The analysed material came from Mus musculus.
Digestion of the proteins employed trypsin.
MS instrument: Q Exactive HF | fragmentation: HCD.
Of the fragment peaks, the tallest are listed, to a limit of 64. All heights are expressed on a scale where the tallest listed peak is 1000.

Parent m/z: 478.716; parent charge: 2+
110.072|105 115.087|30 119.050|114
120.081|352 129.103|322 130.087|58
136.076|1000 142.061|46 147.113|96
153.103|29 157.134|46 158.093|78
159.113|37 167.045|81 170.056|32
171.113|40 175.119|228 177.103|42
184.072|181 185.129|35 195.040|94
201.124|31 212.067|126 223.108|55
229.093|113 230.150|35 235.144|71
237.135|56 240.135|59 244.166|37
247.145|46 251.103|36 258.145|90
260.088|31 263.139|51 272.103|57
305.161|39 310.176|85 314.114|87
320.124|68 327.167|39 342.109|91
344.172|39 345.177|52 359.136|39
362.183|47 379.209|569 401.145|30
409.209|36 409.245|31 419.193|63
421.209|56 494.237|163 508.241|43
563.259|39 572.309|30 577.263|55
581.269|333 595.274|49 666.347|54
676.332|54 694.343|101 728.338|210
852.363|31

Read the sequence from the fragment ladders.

The uncharged mass of the precursor at m/z 478.716 (2+) is 955.417 Da.

y series, read from the C-terminus, beginning at water plus a proton (19.018):
y1 175.119: +156.101 = R
y3 379.209: +204.090 = a gap consistent with F + G
y4 494.237: +115.028 = D
y5 581.269: +87.032 = S
y6 728.338: +147.069 = F
Remainder from the last y ion to MH+: 228.09 = a gap consistent with M + P, or N + N

Result: (228.09 Da)FSD(204.090 Da)R, incomplete where a mass is shown.

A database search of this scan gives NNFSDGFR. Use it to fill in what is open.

- NN: calculated 228.086, observed 228.09
- GF: calculated 204.090, observed 204.090
Whole peptide: calculated 955.415 Da, measured 955.417.

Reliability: firm, 99%
Peak assignments:
| m/z | ion |
|---|---|
| 175.119 | y1 |
| 379.209 | y3 |
| 494.237 | y4 |
| 581.269 | y5 |
| 728.338 | y6 |
| 229.093 | b2 |
| 158.093 | y1-NH3 |
| 305.161 | y2-NH3 |
| 362.183 | y3-NH3 |
| 563.259 | y5-H2O |
| 212.067 | b2-NH3 |
| 359.136 | b3-NH3 |
| 260.088 | int. SDG |
| 320.124 | int. DGF |
| 120.081 | imm(F) |